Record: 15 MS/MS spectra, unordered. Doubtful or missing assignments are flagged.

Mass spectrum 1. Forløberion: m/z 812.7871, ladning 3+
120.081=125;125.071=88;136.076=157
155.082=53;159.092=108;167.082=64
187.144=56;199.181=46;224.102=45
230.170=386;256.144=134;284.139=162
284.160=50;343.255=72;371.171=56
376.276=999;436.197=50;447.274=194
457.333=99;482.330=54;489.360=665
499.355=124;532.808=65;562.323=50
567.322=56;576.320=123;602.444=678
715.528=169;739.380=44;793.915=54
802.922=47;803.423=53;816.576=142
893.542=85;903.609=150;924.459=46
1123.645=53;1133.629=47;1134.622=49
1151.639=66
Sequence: unknown

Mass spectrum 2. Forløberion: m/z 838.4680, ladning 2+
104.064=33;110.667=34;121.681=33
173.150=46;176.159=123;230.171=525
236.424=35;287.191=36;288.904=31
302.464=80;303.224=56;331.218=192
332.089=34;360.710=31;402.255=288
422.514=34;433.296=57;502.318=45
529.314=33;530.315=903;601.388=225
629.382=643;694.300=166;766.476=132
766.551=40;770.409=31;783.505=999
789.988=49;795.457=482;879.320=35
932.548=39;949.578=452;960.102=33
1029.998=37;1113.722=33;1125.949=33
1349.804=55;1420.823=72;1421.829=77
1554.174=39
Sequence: [TMT6plex]-TAQVPS[Phospho]PPRGK[TMT6plex] [99%]
Calculated mass: 1674.9224 Da
Residues the ladder does not order: P5-S6, P7-R9, G10-K11
Matched peaks:
104.064=33 (?);110.667=34 (?);121.681=33 (?)
173.150=46 (?);176.159=123 (?);230.171=525 (intact tag)
236.424=35 (?);287.191=36 (?);288.904=31 (?)
302.464=80 (?);303.224=56 (a1);331.218=192 (b1)
332.089=34 (?);360.710=31 (?);402.255=288 (b2)
422.514=34 (?);433.296=57 (y2);502.318=45 (a3)
529.314=33 (?);530.315=903 (b3);601.388=225 (a4)
629.382=643 (b4);694.300=166 (?);766.476=132 (y5-NH3)
766.551=40 (?);770.409=31 (?);783.505=999 (y5)
789.988=49 (?);795.457=482 (b6-H3PO4);879.320=35 (?)
932.548=39 (?);949.578=452 (y7-H3PO4);960.102=33 (?)
1029.998=37 (?);1113.722=33 (?);1125.949=33 (?)
1349.804=55 (?);1420.823=72 (?);1421.829=77 (?)
1554.174=39 (?)

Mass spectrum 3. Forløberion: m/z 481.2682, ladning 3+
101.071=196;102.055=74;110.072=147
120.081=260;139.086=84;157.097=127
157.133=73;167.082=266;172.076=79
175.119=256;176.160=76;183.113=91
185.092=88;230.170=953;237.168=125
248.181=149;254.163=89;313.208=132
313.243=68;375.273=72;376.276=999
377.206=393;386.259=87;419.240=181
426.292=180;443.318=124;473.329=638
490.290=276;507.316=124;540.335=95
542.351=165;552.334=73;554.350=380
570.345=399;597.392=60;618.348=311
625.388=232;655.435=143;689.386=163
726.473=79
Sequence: none found

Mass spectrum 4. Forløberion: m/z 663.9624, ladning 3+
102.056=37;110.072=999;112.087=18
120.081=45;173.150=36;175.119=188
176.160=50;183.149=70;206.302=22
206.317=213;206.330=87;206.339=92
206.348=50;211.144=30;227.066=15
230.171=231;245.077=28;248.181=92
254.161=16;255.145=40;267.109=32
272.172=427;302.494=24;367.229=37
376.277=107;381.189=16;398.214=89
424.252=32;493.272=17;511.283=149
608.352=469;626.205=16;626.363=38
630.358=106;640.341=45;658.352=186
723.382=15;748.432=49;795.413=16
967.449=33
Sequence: [TMT6plex]-HGSFHEDEDPIGS[Phospho]PR at M+1 [99%]
Calculated mass: 1987.8628 Da
Residues the ladder does not order: E6-S13
Matched peaks:
102.056=37 (imm(E));110.072=999 (imm(H));112.087=18 (imm(R-NH3))
120.081=45 (imm(F));173.150=36 (?);175.119=188 (y1)
176.160=50 (?);183.149=70 (int PI-CO);206.302=22 (?)
206.317=213 (?);206.330=87 (?);206.339=92 (?)
206.348=50 (?);211.144=30 (int PI);227.066=15 (int ED-H2O)
230.171=231 (intact tag);245.077=28 (int ED);248.181=92 (?)
254.161=16 (y2-H2O);255.145=40 (y2-NH3);267.109=32 (int HE)
272.172=427 (y2);302.494=24 (?);367.229=37 (b1)
376.277=107 (?);381.189=16 (?);398.214=89 (?)
424.252=32 (b2);493.272=17 (b3-H2O);511.283=149 (b3)
608.352=469 (y6-H3PO4);626.205=16 (?);626.363=38 (?)
630.358=106 (a4);640.341=45 (b4-H2O);658.352=186 (b4)
723.382=15 (y7-H3PO4);748.432=49 (?);795.413=16 (b5)
967.449=33 (y9-H3PO4)

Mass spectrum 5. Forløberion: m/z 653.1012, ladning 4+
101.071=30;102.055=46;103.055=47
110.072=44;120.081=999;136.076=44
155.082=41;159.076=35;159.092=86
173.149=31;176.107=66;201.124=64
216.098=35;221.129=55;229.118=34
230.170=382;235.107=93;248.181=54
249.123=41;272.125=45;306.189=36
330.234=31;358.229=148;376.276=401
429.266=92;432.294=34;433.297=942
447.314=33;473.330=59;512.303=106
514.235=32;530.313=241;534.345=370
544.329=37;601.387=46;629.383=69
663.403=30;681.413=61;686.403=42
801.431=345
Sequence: [TMT6plex]-QATVGDINTERPGMLDFTGK[TMT6plex] at M+1 [99%]
Calculated mass: 2607.3732 Da
Residues the ladder does not order: I7-D16
Matched peaks:
101.071=30 (imm(Q));102.055=46 (imm(E));103.055=47 (?)
110.072=44 (?);120.081=999 (imm(F));136.076=44 (?)
155.082=41 (int PG);159.076=35 (int TG);159.092=86 (?)
173.149=31 (?);176.107=66 (?);201.124=64 (int TV)
216.098=35 (int NT);221.129=55 (int FT-CO);229.118=34 (int DI)
230.170=382 (intact tag);235.107=93 (?);248.181=54 (?)
249.123=41 (int FT);272.125=45 (int VGD);306.189=36 (?)
330.234=31 (a1);358.229=148 (b1);376.276=401 (y1)
429.266=92 (b2);432.294=34 (?);433.297=942 (y2)
447.314=33 (?);473.330=59 (?);512.303=106 (b3-H2O)
514.235=32 (int PGMLD);530.313=241 (b3);534.345=370 (y3)
544.329=37 (?);601.387=46 (a4);629.383=69 (b4)
663.403=30 (y4-H2O);681.413=61 (y4);686.403=42 (b5)
801.431=345 (b6)

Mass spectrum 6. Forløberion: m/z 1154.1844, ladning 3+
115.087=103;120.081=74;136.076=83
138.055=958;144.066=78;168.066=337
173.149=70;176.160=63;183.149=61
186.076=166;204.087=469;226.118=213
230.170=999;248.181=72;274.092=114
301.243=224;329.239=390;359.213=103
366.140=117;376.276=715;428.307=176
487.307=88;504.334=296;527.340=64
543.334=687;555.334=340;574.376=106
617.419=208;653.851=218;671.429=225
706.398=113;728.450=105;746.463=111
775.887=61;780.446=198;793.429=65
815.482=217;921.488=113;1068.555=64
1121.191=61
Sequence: no reliable match

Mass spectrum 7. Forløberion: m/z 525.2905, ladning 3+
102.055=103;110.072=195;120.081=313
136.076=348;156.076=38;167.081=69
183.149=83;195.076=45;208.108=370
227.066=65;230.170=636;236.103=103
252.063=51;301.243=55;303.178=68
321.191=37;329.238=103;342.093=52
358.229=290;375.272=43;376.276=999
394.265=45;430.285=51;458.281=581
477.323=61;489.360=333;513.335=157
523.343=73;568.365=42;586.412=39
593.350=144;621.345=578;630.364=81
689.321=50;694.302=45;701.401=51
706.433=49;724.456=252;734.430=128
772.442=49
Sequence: [TMT6plex]-VEYISS[Phospho]PLK[TMT6plex] [85%]; alternatively [TMT6plex]-VEYIS[Phospho]SPLK[TMT6plex] [10%]
Localization is not certain.
Calculated mass: 1572.8570 Da
Residues the ladder does not order: S5-S6
Matched peaks (first sequence):
102.055=103 (imm(E));110.072=195 (?);120.081=313 (?)
136.076=348 (imm(Y));156.076=38 (?);167.081=69 (?)
183.149=83 (?);195.076=45 (?);208.108=370 (?)
227.066=65 (?);230.170=636 (intact tag);236.103=103 (?)
252.063=51 (?);301.243=55 (a1);303.178=68 (?)
321.191=37 (?);329.238=103 (b1);342.093=52 (?)
358.229=290 (?);375.272=43 (?);376.276=999 (y1)
394.265=45 (?);430.285=51 (a2);458.281=581 (b2)
477.323=61 (?);489.360=333 (y2);513.335=157 (?)
523.343=73 (?);568.365=42 (?);586.412=39 (y3)
593.350=144 (a3);621.345=578 (b3);630.364=81 (?)
689.321=50 (?);694.302=45 (?);701.401=51 (?)
706.433=49 (a4);724.456=252 (?);734.430=128 (b4)
772.442=49 (?)

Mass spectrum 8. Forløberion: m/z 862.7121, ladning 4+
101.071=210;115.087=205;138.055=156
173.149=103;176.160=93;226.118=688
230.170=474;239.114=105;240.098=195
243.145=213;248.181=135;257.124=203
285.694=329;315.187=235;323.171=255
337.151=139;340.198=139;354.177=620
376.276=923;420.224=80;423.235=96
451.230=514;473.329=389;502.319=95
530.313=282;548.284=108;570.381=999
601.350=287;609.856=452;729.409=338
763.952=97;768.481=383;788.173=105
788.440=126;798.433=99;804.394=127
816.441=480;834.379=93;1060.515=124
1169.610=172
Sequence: not identified

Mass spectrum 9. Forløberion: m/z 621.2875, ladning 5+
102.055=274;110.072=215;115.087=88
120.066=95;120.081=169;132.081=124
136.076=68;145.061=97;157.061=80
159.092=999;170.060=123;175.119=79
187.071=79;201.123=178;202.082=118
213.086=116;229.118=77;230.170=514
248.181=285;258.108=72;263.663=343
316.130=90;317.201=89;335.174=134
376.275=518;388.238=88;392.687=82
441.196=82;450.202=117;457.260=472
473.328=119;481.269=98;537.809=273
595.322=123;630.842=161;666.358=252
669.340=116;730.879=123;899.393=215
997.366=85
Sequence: [TMT6plex]-SAS[Phospho]PDDDLGSSNWEAADLGNEERK[TMT6plex] at M+1 [98%]
Calculated mass: 3100.4028 Da
Residues the ladder does not order: S3-D7, L8-W13, G19-R23
Matched peaks:
102.055=274 (imm(E));110.072=215 (?);115.087=88 (?)
120.066=95 (?);120.081=169 (?);132.081=124 (?)
136.076=68 (?);145.061=97 (int GS);157.061=80 (?)
159.092=999 (imm(W));170.060=123 (?);175.119=79 (?)
187.071=79 (int AD);201.123=178 (int DL-CO);202.082=118 (int SN)
213.086=116 (int PD);229.118=77 (int DL);230.170=514 (intact tag)
248.181=285 (?);258.108=72 (int AAD);263.663=343 (?)
316.130=90 (int WE);317.201=89 (b1);335.174=134 (?)
376.275=518 (y1);388.238=88 (b2);392.687=82 (?)
441.196=82 (?);450.202=117 (?);457.260=472 (b3-H3PO4)
473.328=119 (?);481.269=98 (y6^2);537.809=273 (y7^2)
595.322=123 (y8^2);630.842=161 (y9^2);666.358=252 (y10^2)
669.340=116 (b5-H3PO4);730.879=123 (y11^2);899.393=215 (b7-H3PO4)
997.366=85 (b7)

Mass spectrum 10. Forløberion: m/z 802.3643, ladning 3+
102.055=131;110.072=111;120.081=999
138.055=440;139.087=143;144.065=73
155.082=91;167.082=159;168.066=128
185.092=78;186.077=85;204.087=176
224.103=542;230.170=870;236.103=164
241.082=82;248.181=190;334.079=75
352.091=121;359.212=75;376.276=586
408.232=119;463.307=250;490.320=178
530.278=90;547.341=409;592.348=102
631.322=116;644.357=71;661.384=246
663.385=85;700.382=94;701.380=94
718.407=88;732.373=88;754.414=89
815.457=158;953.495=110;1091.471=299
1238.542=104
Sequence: not identified

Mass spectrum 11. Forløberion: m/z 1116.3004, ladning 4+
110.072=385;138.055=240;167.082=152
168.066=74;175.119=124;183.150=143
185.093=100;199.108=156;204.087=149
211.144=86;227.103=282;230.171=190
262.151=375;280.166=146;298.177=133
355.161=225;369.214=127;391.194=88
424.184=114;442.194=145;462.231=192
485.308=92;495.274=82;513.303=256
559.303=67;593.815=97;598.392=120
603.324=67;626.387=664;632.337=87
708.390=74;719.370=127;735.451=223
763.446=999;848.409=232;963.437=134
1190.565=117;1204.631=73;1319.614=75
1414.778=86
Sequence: not identified

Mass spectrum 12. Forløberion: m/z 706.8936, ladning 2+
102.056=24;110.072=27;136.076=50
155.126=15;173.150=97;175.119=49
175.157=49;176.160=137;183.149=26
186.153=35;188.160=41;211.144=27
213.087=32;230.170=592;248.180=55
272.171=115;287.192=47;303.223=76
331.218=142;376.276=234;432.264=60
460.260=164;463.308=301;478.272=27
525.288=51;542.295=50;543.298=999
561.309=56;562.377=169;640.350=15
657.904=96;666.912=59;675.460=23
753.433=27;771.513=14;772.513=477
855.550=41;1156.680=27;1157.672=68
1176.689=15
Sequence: [TMT6plex]-TET[Phospho]PIVSK[TMT6plex] [99%]
Calculated mass: 1411.7729 Da
Residues the ladder does not order: none
Matched peaks:
102.056=24 (imm(E));110.072=27 (?);136.076=50 (?)
155.126=15 (?);173.150=97 (?);175.119=49 (?)
175.157=49 (?);176.160=137 (?);183.149=26 (int PI-CO)
186.153=35 (?);188.160=41 (?);211.144=27 (int PI)
213.087=32 (?);230.170=592 (intact tag);248.180=55 (?)
272.171=115 (?);287.192=47 (?);303.223=76 (a1)
331.218=142 (b1);376.276=234 (y1);432.264=60 (a2)
460.260=164 (b2);463.308=301 (y2);478.272=27 (?)
525.288=51 (?);542.295=50 (?);543.298=999 (b3-H3PO4)
561.309=56 (?);562.377=169 (y3);640.350=15 (b4-H3PO4)
657.904=96 (parent-H3PO4^2);666.912=59 (?);675.460=23 (y4)
753.433=27 (b5-H3PO4);771.513=14 (?);772.513=477 (y5)
855.550=41 (y6-H3PO4);1156.680=27 (?);1157.672=68 (?)
1176.689=15 (?)

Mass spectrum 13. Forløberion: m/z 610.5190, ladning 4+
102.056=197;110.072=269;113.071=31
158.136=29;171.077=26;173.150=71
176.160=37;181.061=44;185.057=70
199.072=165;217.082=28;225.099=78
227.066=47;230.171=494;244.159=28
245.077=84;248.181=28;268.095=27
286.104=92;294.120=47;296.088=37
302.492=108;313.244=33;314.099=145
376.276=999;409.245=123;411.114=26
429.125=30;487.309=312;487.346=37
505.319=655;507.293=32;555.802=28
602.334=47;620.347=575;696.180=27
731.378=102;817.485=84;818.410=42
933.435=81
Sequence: [TMT6plex]-K[TMT6plex]DDSHS[Phospho]AEDS[Phospho]EDEK[TMT6plex] [55%]; alternatively [TMT6plex]-K[TMT6plex]DDS[Phospho]HSAEDS[Phospho]EDEK[TMT6plex] [40%]
Localization is not certain.
Matched peaks (first sequence):
102.056=197 (imm(E));110.072=269 (imm(H));113.071=31 (?)
158.136=29 (?);171.077=26 (?);173.150=71 (?)
176.160=37 (?);181.061=44 (?);185.057=70 (?)
199.072=165 (?);217.082=28 (int ED-CO);225.099=78 (int SH)
227.066=47 (int ED-H2O);230.171=494 (intact tag);244.159=28 (y2-H2O^2)
245.077=84 (int ED);248.181=28 (?);268.095=27 (?)
286.104=92 (?);294.120=47 (?);296.088=37 (?)
302.492=108 (?);313.244=33 (?);314.099=145 (?)
376.276=999 (y1);409.245=123 (b3^2);411.114=26 (?)
429.125=30 (?);487.309=312 (y2-H2O);487.346=37 (?)
505.319=655 (y2);507.293=32 (?);555.802=28 (b6-H3PO4^2)
602.334=47 (y3-H2O);620.347=575 (y3);696.180=27 (?)
731.378=102 (y4-H2O);817.485=84 (b3);818.410=42 (y5-H3PO4)
933.435=81 (y6-H3PO4)

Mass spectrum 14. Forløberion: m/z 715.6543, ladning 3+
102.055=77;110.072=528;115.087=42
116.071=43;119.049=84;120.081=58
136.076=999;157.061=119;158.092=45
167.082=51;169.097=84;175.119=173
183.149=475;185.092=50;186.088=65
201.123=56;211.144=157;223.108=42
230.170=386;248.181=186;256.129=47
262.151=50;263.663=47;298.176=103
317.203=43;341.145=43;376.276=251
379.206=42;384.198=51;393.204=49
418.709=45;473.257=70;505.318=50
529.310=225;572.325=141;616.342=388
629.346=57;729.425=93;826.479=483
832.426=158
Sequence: not identified

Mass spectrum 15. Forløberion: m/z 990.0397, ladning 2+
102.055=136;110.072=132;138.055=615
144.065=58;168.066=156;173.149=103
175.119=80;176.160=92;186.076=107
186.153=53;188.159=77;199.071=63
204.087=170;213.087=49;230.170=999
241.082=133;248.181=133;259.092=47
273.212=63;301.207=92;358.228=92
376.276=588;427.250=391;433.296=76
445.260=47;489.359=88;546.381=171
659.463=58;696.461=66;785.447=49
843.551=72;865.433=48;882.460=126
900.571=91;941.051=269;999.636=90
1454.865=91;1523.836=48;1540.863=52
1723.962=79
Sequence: [TMT6plex]-AGS[Phospho]PSRDVGPSLGLK[TMT6plex] [95%]
Calculated mass: 1978.0654 Da
Residues the ladder does not order: P4-D7, P10-S11
Matched peaks:
102.055=136 (?);110.072=132 (?);138.055=615 (?)
144.065=58 (?);168.066=156 (?);173.149=103 (?)
175.119=80 (?);176.160=92 (?);186.076=107 (?)
186.153=53 (?);188.159=77 (?);199.071=63 (?)
204.087=170 (?);213.087=49 (?);230.170=999 (intact tag)
241.082=133 (?);248.181=133 (?);259.092=47 (?)
273.212=63 (a1);301.207=92 (b1);358.228=92 (b2)
376.276=588 (y1);427.250=391 (b3-H3PO4);433.296=76 (?)
445.260=47 (?);489.359=88 (y2);546.381=171 (y3)
659.463=58 (y4);696.461=66 (?);785.447=49 (?)
843.551=72 (y6);865.433=48 (?);882.460=126 (b7-H3PO4)
900.571=91 (y7);941.051=269 (parent-H3PO4^2);999.636=90 (y8)
1454.865=91 (y12);1523.836=48 (?);1540.863=52 (?)
1723.962=79 (?)

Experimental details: Species sampled: Homo sapiens. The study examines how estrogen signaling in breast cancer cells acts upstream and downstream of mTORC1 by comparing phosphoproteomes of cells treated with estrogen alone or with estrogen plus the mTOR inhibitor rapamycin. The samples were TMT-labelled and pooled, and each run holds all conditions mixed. Instrument | Q Exactive.